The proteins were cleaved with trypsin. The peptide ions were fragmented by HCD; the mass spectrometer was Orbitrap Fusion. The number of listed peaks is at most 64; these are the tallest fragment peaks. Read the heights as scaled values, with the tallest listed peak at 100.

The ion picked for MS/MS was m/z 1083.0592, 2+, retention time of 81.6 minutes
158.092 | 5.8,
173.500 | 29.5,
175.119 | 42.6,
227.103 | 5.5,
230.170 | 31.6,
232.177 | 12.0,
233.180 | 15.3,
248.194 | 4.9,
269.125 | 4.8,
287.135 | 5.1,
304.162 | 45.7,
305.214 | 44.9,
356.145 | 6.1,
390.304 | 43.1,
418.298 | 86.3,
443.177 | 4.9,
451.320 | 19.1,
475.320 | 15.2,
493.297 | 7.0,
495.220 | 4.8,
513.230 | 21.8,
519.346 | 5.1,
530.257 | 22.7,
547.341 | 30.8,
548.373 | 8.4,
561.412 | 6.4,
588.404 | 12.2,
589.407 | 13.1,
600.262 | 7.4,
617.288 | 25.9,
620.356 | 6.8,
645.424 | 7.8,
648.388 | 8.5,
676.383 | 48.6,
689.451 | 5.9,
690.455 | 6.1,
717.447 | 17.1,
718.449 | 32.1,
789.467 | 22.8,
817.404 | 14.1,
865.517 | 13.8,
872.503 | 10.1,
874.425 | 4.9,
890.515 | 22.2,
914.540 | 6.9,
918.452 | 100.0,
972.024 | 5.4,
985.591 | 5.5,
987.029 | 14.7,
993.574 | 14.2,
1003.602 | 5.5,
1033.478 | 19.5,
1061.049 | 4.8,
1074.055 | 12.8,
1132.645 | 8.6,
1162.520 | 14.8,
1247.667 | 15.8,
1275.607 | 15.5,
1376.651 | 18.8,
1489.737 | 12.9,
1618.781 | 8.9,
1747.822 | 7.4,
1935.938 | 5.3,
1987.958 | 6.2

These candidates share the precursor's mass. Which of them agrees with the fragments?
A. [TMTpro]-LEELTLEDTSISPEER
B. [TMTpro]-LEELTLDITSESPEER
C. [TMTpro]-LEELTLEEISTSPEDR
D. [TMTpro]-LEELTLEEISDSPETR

Choice A, [TMTpro]-LEELTLEDTSISPEER. Series b and y, matched ions: 21 for A, 17 for B, 16 for C and 16 for D.

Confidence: firm, 99%
What each peak is: 158.092: y1-NH3, 175.119: y1, 227.103: int PE, 287.135: y2-NH3, 304.162: y2, 305.214: intact tag, 356.145: int PEE, 390.304: a1, 418.298: b1, 443.177: int SPEE, 513.230: y4-NH3, 519.346: a2, 530.257: y4, 547.341: b2, 600.262: y5-NH3, 617.288: y5, 648.388: a3, 676.383: b3, 789.467: b4, 817.404: y7, 872.503: b5-H2O, 890.515: b5, 918.452: y8, 985.591: b6-H2O, 1003.602: b6, 1033.478: y9, 1074.055: precursor-H2O 2+, 1132.645: b7, 1162.520: y10, 1247.667: b8, 1275.607: y11, 1376.651: y12, 1489.737: y13, 1618.781: y14, 1747.822: y15